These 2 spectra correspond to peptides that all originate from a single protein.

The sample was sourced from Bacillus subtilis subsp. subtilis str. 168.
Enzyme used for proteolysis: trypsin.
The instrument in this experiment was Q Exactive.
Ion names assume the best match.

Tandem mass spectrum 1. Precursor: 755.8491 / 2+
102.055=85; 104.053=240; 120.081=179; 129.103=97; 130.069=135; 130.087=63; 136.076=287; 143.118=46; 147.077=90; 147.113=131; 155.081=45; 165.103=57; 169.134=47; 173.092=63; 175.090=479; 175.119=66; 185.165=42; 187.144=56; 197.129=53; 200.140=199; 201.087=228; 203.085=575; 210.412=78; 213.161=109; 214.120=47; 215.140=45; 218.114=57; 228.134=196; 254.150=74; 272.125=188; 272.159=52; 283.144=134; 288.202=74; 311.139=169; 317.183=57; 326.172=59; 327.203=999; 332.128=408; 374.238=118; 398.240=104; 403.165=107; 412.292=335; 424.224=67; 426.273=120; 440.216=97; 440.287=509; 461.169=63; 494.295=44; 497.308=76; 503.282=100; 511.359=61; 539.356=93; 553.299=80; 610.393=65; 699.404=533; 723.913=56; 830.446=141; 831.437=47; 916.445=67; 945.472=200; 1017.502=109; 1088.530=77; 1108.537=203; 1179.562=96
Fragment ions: 147.113: y1 +K, 374.238: y3 +NI, 503.282: y4 +E, 699.404: y6 +PV, 830.446: y7 +M, 945.472: y8 +N(deam), 1108.537: y9 +Y, 1179.562: y10 +A, 203.085: b2 +MA, 332.128: b3 +E, 403.165: b4 +A, 129.103: y1-H2O, 130.087: y1-NH3, 175.090: a2, 272.125: int. AEA, 326.172: int. PVE, 440.216: int. PVEN, 553.299: int. PVENI, 102.055: imm. E, 104.053: imm. M, 136.076: imm. Y
First choice: MAEAYN(deam)MPVENIK
Probability correct: 99%

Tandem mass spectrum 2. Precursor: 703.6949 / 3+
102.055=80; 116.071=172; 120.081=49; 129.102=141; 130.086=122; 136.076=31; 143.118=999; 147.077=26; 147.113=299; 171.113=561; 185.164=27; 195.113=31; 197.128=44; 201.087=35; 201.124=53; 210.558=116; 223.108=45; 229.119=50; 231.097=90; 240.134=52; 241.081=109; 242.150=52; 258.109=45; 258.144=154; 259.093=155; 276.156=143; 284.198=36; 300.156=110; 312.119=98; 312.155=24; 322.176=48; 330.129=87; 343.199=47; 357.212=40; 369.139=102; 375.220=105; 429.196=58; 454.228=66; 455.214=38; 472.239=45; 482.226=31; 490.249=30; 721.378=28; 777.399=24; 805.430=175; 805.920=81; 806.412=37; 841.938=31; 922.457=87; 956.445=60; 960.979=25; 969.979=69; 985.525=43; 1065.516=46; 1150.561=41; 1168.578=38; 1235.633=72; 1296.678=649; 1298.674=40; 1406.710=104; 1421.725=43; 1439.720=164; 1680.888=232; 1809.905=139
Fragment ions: 147.113: y1 +K, 276.156: y2 +E, 375.220: y3 +V, 490.249: y4 +D, 985.525: y8, 1296.678: y11 +PVD, 1439.720: y12 +E(me), 805.430: y14 2+ +GI, 1680.888: y15 +A, 1809.905: y16 +E, 969.979: y17 2+ +E, 171.113: b2 +AV, 300.156: b3 +E, 429.196: b4 +E, 129.102: y1-H2O, 130.086: y1-NH3, 258.144: y2-H2O, 357.212: y3-H2O, 472.239: y4-H2O, 1421.725: y12-H2O, 960.979: y17-H2O 2+, 482.226: b5-H2O, 143.118: a2, 197.128: int. PV, 201.087: int. EA, 201.124: int. VE-CO, 229.119: int. VE, 231.097: int. EE-CO, 241.081: int. EE-H2O, 242.150: int. AGI, 258.109: int. EAG, 259.093: int. EE, 312.119: int. EEA-H2O, 312.155: int. PVD, 330.129: int. EEA, 455.214: int. E(me)PVD, 102.055: imm. E
First choice: AVEEAGIE(me)PVDRPEIDVEK
Probability correct: 90%

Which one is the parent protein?
Trigger factor (tig, P80698).

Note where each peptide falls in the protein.
AVEEAGIEPVDRPEIDVEK (79-97), MAEAYNMPVENIK (386-398).

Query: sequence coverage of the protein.
The peptides cover 32 of the 424 residues, i.e. 8%.